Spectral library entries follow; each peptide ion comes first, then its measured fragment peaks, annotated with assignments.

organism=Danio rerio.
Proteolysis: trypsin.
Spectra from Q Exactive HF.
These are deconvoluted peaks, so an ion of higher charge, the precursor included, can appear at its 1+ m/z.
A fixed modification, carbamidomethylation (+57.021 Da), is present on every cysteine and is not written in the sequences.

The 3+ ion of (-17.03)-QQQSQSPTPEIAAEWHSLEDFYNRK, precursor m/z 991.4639
	2304.104; 999
	2106.007; 582
	1774.919; 541
	2390.139; 539 [y(20)]
	1152.066; 410 [y(19) 2+]
	1398.758; 402
	1285.666; 369
	368.156; 358 [b(3)]
	2002.032; 340
	1195.588; 273 [y(20) 2+]
	1053.018; 260 [y(17) 2+]
	240.098; 245 [b(2)]
	887.468; 234
	1494.707; 216 [y(11)]
	387.200; 203
	2605.227; 191 [y(22)]
	1308.630; 190 [y(10)]
	329.192; 187
	670.274; 179 [b(6)]
	843.405; 174
	2501.177; 170 [y(21)-NH3]
	727.395; 165 [y(5)]
	1171.565; 164 [y(9)]
	1156.646; 159
	1069.592; 143
	566.296; 140
	1411.703; 138
	1289.539; 132
	455.189; 129 [b(4)]
	437.177; 124 [b(4)-H2O]
	1197.057; 123 [b(21) 2+]
	487.262; 121
	216.099; 119
	744.330; 113
	930.434; 107
	586.330; 100
	883.422; 90 [y(14) 2+]
	1186.574; 88 [y(20)-H2O 2+]
	1157.623; 87
	1694.801; 84 [y(13)]
	994.477; 81
	1143.533; 76 [y(19)-NH3 2+]
	467.222; 73 [internal HSLE]
	982.484; 73
	1879.914; 71
	2206.045; 69 [y(18)]
	685.400; 67
	842.412; 65 [y(6)]
	228.135; 65
	1145.522; 65
	1143.049; 64 [y(19)-H2O 2+]
	1061.609; 63
	1612.823; 62
	1497.822; 62
	257.124; 59
	971.465; 59 [y(7)]
	1031.479; 59
	809.403; 58
	1131.524; 58
	303.131; 57 [internal SQS]
	227.102; 55
	680.364; 55
	616.274; 55
	1197.601; 54
Confidence in the match: 0.99